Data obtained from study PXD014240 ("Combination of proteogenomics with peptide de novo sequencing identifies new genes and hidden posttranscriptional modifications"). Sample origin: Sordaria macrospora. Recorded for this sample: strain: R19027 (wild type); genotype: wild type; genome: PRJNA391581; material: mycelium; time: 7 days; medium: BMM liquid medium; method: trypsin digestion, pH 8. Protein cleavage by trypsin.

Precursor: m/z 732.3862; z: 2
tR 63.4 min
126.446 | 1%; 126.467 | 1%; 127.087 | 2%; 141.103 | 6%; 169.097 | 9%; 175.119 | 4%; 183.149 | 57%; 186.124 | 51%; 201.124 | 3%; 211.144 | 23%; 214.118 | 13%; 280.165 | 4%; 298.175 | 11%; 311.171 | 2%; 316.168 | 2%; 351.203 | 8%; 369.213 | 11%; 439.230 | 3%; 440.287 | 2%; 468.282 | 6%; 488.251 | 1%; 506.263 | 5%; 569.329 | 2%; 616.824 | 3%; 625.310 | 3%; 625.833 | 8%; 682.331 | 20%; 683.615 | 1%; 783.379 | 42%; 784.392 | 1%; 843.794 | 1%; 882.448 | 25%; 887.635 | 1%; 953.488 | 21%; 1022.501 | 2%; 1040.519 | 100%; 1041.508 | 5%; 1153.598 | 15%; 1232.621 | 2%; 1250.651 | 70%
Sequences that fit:
- NVPISAVTGWYTR: 99%
Molecular formula: C67H102N18O19 | Precursor error: +0.7 ppm | Intensity explained: 91% | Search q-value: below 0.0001 | Species: Sordaria macrospora | Order not fixed by the main ion series: N1-V2, Y11-T12
What each peak is: [(1040.519, "y9"), (1250.651, "y11"), (183.149, "PI-CO internal"), (186.124, "a2"), (783.379, "y6"), (882.448, "y7"), (211.144, "PI internal"), (953.488, "y8"), (682.331, "y5"), (1153.598, "y10"), (214.118, "b2"), (298.175, "PIS internal"), (369.213, "PISA internal"), (625.833, "y11^2"), (468.282, "PISAV internal"), (280.165, "PIS-H2O internal"), (175.119, "y1"), (625.310, "y4"), (616.824, "y11-H2O^2"), (439.230, "y3"), (201.124, "IS internal"), (1022.501, "y9-H2O"), (311.171, "b3"), (569.329, "PISAVT internal")]